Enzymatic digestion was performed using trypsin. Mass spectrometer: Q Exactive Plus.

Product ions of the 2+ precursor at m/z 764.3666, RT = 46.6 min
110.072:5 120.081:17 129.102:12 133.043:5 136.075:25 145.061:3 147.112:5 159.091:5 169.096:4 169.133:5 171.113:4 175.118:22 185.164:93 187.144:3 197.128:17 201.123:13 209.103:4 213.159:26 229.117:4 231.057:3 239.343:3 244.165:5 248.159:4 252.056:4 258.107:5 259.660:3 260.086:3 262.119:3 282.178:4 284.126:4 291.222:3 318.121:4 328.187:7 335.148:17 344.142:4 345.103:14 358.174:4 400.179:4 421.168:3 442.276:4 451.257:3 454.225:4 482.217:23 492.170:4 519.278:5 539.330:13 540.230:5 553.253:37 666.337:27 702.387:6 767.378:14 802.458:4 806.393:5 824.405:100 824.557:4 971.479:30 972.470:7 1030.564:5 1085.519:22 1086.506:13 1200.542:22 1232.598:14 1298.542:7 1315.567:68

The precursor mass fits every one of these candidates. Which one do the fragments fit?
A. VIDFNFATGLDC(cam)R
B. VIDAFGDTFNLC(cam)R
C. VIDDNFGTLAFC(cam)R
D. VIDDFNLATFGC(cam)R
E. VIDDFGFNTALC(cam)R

The answer is VIDDNFGTLAFC(cam)R, option C.

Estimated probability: 0.99
Peak annotations:
* 120.081 = immonium F
* 133.043 = immonium C(cam)
* 175.118 = y1
* 185.164 = a2
* 201.123 = int(ID-CO)
* 213.159 = b2
* 229.117 = int(ID)
* 262.119 = int(NF)
* 318.121 = y2-NH3
* 328.187 = b3
* 335.148 = y2
* 344.142 = int(IDD)
* 345.103 = int(DDN)
* 482.217 = y3
* 492.170 = int(DDNF)
* 540.230 = b5-NH3
* 553.253 = y4
* 666.337 = y5
* 767.378 = y6
* 806.393 = y7-H2O
* 824.405 = y7
* 971.479 = y8
* 1085.519 = y9
* 1200.542 = y10
* 1298.542 = y11-NH3
* 1315.567 = y11